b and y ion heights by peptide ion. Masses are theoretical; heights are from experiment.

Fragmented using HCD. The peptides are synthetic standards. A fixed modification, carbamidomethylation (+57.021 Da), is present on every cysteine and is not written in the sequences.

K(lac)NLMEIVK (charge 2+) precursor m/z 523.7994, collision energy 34
147.113 (100%) y1
246.181 (47%) y2
310.178 (28%) y5²⁺
315.166 (62%) b2
359.265 (29%) y3
428.250 (46%) b3
488.308 (22%) y4
619.348 (50%) y5
688.333 (18%) b5
732.432 (76%) y6
846.475 (56%) y7

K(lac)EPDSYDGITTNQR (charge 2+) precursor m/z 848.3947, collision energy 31
175.119 (100%) y1
303.178 (5%) y2
330.166 (14%) b2
427.219 (5%) b3
518.268 (12%) y4
539.240 (6%) b9²⁺
542.246 (11%) b4
619.316 (9%) y5
683.815 (38%) y12²⁺
697.310 (2%) b12²⁺
732.400 (27%) y6
748.337 (3%) y13²⁺
761.339 (1%) b13²⁺
789.421 (18%) y7
904.448 (9%) y8
907.368 (2%) b7
1067.512 (6%) y9
1077.474 (1%) b9
1154.544 (7%) y10
1269.571 (1%) y11
1279.569 (1%) b11
1366.623 (21%) y12

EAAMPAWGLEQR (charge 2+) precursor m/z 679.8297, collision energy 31
175.119 (20%) y1
201.087 (22%) b2
272.124 (63%) b3
303.178 (14%) y2
394.706 (1%) y6²⁺
432.220 (4%) y3
478.751 (26%) y8²⁺
544.271 (4%) y9²⁺
545.304 (4%) y4
571.254 (1%) b6
602.326 (17%) y5
615.308 (3%) y11²⁺
788.405 (21%) y6
814.355 (1%) b8
859.442 (9%) y7
956.495 (100%) y8
1087.535 (7%) y9
1158.572 (6%) y10
1184.541 (1%) b11
1229.609 (1%) y11

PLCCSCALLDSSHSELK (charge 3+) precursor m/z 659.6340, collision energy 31
147.113 (35%) y1
211.144 (26%) b2
260.197 (33%) y2
307.169 (4%) y5²⁺
350.685 (3%) y6²⁺
371.175 (17%) b3
389.239 (4%) y3
394.201 (18%) y7²⁺
451.714 (19%) y8²⁺
476.271 (25%) y4
508.256 (27%) y9²⁺
531.205 (7%) b4
564.798 (6%) y10²⁺
600.317 (1%) y11²⁺
613.330 (18%) y5
618.237 (10%) b5
680.332 (2%) y12²⁺
700.362 (12%) y6
723.848 (1%) y13²⁺
751.315 (1%) b13²⁺
778.268 (20%) b6
787.394 (47%) y7
794.831 (4%) b14²⁺
803.864 (12%) y14²⁺
849.305 (55%) b7
859.353 (7%) b15²⁺
883.879 (13%) y15²⁺
902.421 (100%) y8
915.895 (1%) b16²⁺
940.421 (4%) y16²⁺
962.389 (20%) b8
1015.505 (52%) y9
1075.473 (1%) b9
1128.589 (16%) y10
1190.500 (2%) b10
1199.627 (3%) y11
1359.657 (4%) y12
1364.564 (1%) b12
1446.689 (8%) y13
1606.720 (1%) y14